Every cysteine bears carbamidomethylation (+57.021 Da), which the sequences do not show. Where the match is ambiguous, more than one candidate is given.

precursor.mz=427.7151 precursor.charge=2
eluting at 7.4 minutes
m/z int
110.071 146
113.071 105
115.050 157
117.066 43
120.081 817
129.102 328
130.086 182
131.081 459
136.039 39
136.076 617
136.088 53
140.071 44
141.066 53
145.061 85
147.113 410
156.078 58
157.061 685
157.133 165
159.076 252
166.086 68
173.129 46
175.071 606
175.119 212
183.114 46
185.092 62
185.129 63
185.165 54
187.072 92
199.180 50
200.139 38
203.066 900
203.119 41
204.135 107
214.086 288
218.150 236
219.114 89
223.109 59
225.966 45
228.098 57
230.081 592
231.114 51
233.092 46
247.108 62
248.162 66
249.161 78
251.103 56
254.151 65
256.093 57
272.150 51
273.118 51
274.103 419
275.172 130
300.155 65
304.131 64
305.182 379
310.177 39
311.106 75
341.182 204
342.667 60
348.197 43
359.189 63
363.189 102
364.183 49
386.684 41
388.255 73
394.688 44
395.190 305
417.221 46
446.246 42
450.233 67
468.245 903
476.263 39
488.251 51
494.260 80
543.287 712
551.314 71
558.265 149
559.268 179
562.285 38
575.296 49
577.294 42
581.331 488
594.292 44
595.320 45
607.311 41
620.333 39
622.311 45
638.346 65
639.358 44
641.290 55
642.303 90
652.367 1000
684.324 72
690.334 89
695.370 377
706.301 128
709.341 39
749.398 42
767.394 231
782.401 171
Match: SDAIYSAK
Certainty: 99%
PTMs: none; Molecular formula: C37H59N9O14; Monoisotopic mass: 853.4181 Da; Matched intensity: 41%; Protein match: EGF-like domain-containing protein (SMAX5B_014046, A0A2U9BGW7); Residues: 1469-1476; Taxon: Scophthalmus maximus; Observed mass: 853.416 Da; Order not fixed by the main ion series: none
Peak identities: 147.113 is y1 | 218.150 is y2 | 305.182 is y3 | 468.245 is y4 | 581.331 is y5 | 652.367 is y6 | 767.394 is y7 | 203.066 is b2 | 274.103 is b3 | 129.102 is y1-H2O | 130.086 is y1-NH3 | 200.139 is y2-H2O | 450.233 is y4-H2O | 256.093 is b3-H2O | 175.071 is a2 | 300.155 is int(DAI) | 136.076 is immonium Y
Likely interfering peptide: ASGSYLAGK, charge 2, m/z 427.22; its peaks: 159.076 is b2 | 204.135 is y2 | 275.172 is y3 | 388.255 is y4 | 638.346 is y6 | 695.370 is y7 | 782.401 is y8

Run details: Organism of origin: Scophthalmus maximus. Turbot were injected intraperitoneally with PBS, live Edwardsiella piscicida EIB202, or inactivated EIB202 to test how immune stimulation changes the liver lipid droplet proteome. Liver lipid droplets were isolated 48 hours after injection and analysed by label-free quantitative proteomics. Sample conditions: material: liver lipid droplets; time: 48 hours post-injection; treatment: PBS injection (control). Proteins were cut into peptides with trypsin. How were the spectra acquired? On Q Exactive HF, using HCD.